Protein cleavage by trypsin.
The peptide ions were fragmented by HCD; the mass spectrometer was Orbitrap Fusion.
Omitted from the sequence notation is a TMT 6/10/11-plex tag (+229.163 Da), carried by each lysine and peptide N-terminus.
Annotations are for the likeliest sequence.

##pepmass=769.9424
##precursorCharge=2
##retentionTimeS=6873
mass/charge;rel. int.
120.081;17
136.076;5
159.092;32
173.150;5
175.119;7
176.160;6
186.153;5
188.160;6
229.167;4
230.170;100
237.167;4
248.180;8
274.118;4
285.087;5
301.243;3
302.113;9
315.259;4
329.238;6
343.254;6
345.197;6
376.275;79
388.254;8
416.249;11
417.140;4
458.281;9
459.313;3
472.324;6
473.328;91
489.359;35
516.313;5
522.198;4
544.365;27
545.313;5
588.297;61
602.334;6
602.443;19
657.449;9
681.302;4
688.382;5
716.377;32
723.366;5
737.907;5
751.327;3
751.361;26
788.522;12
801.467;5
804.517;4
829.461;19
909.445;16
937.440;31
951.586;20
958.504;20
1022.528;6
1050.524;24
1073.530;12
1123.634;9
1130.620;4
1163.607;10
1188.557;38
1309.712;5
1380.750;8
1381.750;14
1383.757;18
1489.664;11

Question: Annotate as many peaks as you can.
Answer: y1 = 376.275, y2 = 489.359, y3 = 602.443, y4 = 788.522, y5 = 951.586, y7 = 1123.634, b1 = 416.249, b3 = 588.297, b4 = 751.361, b5 = 937.440, b6 = 1050.524, b7 = 1163.607, a1 = 388.254, a4 = 723.366, a5 = 909.445, a6 = 1022.528, internal GDYW = 522.198, imm(Y) = 136.076, imm(W) = 159.092, tag ion = 230.170

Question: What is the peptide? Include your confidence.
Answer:
1) WGDYWIIK 0.99

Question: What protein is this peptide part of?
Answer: cathepsin L (CtsL3, Q9VNK6), residues 295 to 302.